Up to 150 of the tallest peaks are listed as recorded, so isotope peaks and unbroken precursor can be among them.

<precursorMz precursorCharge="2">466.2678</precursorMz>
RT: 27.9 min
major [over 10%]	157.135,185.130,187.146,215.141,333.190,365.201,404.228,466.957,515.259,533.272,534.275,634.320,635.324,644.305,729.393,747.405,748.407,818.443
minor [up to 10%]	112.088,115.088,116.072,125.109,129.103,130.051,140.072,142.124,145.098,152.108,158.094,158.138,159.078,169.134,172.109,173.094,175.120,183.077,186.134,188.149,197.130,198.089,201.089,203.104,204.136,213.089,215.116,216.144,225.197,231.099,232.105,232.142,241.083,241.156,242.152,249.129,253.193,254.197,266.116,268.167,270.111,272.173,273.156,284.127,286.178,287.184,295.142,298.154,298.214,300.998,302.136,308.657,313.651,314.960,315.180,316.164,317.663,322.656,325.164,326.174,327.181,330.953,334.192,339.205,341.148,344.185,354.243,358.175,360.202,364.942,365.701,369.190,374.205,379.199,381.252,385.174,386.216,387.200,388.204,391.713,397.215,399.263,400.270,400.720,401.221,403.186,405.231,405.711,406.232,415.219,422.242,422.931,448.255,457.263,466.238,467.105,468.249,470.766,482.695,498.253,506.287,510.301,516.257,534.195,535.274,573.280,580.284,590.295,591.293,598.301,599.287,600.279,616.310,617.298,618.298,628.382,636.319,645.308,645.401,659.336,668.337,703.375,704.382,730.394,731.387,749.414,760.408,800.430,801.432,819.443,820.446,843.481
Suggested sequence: LALTEATGR [99%]
Modified residues: none; Monoisotopic mass: 930.5134 Da; Cleavages seen: 8 of 8; From protein: Pleckstrin homology domain-containing family S member 1 (PLEKHS1, Q5SXH7); Protein positions: 334-342; Precursor neutral mass: 930.521 Da; Residues whose order the peaks leave open: none
Peak identities: 112.088 R-NH3 immonium, 145.098 internal-AT-CO, 157.135 a2, 158.094 y1-NH3, 158.138 a2 M+1, 159.078 internal-TG, 173.094 internal-AT, 175.120 y1, 183.077 internal-EA-H2O, 185.130 b2, 186.134 b2 M+1, 187.146 internal-LT-CO, 188.149 internal-LT-CO M+1, 197.130 internal-LT-H2O, 201.089 internal-EA, 203.104 internal-TE-CO, 213.089 internal-TE-H2O, 215.116 y2-NH3, 215.141 internal-LT, 216.144 internal-LT M+1, 231.099 internal-TE, 232.105 internal-TE M+1, 232.142 y2, 268.167 internal-ALT-H2O, 284.127 internal-TEA-H2O, 286.178 internal-ALT, 287.184 internal-ALT M+1, 298.214 b3, 302.136 internal-TEA, 308.657 y6-H2O 2+, 315.180 y3-H2O, 316.164 y3-NH3, 317.663 y6 2+, 326.174 internal-LTE-H2O, 333.190 y3, 334.192 y3 M+1, 344.185 internal-LTE, 365.201 y7-H2O 2+, 365.701 y7-H2O 2+ M+1, 374.205 y7 2+, 381.252 b4-H2O, 386.216 y4-H2O, 387.200 y4-NH3, 388.204 y4-NH3 M+1, 399.263 b4, 400.720 y8-H2O 2+, 401.221 y8-H2O 2+ M+1, 403.186 internal-TEAT, 404.228 y4, 405.231 y4 M+1, 406.232 y4 M+2, 415.219 internal-ALTE, 457.263 p-H2O 2+, 510.301 b5-H2O, 515.259 y5-H2O, 533.272 y5, 534.275 y5 M+1, 535.274 y5 M+2, 616.310 y6-H2O, 617.298 y6-NH3, 618.298 y6-NH3 M+1, 634.320 y6, 635.324 y6 M+1, 729.393 y7-H2O, 730.394 y7-H2O M+1, 747.405 y7, 748.407 y7 M+1, 749.414 y7 M+2, 800.430 y8-H2O, 801.432 y8-H2O M+1, 818.443 y8, 819.443 y8 M+1, 820.446 y8 M+2

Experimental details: Organism of origin: Homo sapiens. Precursors were fragmented using HCD.